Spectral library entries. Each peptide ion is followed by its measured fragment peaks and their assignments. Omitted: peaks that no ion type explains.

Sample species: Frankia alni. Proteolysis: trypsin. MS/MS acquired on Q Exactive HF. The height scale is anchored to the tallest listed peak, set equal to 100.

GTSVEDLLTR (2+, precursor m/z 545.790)
{84.045, 13} "immonium E-H2O"
{86.097, 100} "immonium L/I"
{102.055, 15} "immonium E"
{131.082, 13} "a2"
{141.066, 10} "b2-H2O"
{158.094, 7} "y1-NH3"
{159.076, 21} "b2"
{159.113, 30} "int SV-CO"
{169.098, 6} "int SV-H2O"
{175.119, 71} "y1"
{187.108, 11} "int SV"
{215.139, 5} "int LT"
{228.097, 21} "b3-H2O"
{276.165, 11} "y2"
{389.250, 13} "y3"
{502.334, 15} "y4"
{617.365, 25} "y5"
{728.391, 4} "y6-H2O"
{746.404, 75} "y6"
{845.472, 14} "y7"
{932.505, 21} "y8"
Assignment confidence: almost certain, 99%

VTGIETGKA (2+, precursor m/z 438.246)
{72.081, 100} "immonium V"
{74.061, 9} "immonium T"
{84.045, 8} "immonium E-H2O"
{84.081, 24} "immonium K-NH3"
{86.097, 49} "immonium L/I"
{102.055, 4} "immonium E"
{143.118, 5} "int GI-CO"
{159.077, 3} "int TG"
{171.112, 4} "int GI"
{173.128, 53} "a2"
{183.112, 9} "b2-H2O"
{186.124, 14} "int GK"
{200.139, 16} "y2-H2O"
{201.124, 35} "b2"
{218.150, 9} "y2"
{240.134, 10} "b3-H2O"
{258.145, 3} "b3"
{275.172, 15} "y3"
{287.171, 9} "int TGK"
{376.217, 14} "y4"
{487.247, 8} "y5-H2O"
{505.261, 18} "y5"
{657.354, 3} "y7-H2O"
{675.367, 28} "y7"
{776.413, 11} "y8"
Assignment confidence: almost certain, 99%

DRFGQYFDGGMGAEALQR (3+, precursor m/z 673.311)
{175.119, 33} "y1"
{303.179, 15} "y2"
{416.260, 8} "y3"
{487.301, 29} "y4"
{598.329, 7} "y5-H2O"
{604.280, 23} "b5"
{616.349, 30} "y5"
{687.378, 22} "y6"
{739.348, 6} "a6"
{744.400, 100} "y7"
{767.342, 31} "b6"
{875.441, 5} "y8"
{914.416, 6} "b7"
{989.485, 17} "y10"
{1029.443, 16} "b8"
{1104.501, 22} "y11"
{1115.498, 6} "a10"
{1143.476, 42} "b10"
Assignment confidence: almost certain, 99%

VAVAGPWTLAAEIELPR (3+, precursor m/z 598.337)
{143.082, 5} "int AA"
{143.118, 33} "a2"
{159.091, 21} "immonium W"
{171.113, 68} "b2"
{173.092, 7} "int AE-CO"
{175.120, 28} "y1"
{185.128, 8} "int LA"
{187.144, 6} "int TL-CO"
{197.129, 8} "int TL-H2O"
{201.087, 19} "int AE"
{215.139, 16} "int TL"
{228.134, 6} "int VAG"
{242.149, 6} "int AVA"
{243.134, 16} "int EI"
{255.144, 16} "y2-NH3"
{256.144, 9} "int PW-CO"
{270.181, 20} "b3"
{272.172, 43} "y2"
{284.140, 7} "int PW"
{341.219, 6} "b4"
{385.256, 44} "y3"
{398.238, 6} "b5"
{514.301, 83} "y4"
{627.384, 72} "y5"
{681.372, 5} "b7"
{738.414, 17} "y6-H2O"
{756.425, 59} "y6"
{782.417, 21} "b8"
{827.462, 100} "y7"
{898.499, 93} "y8"
{1011.584, 28} "y9"
{1095.613, 8} "y10-NH3"
{1112.635, 9} "y10"
Assignment confidence: almost certain, 99%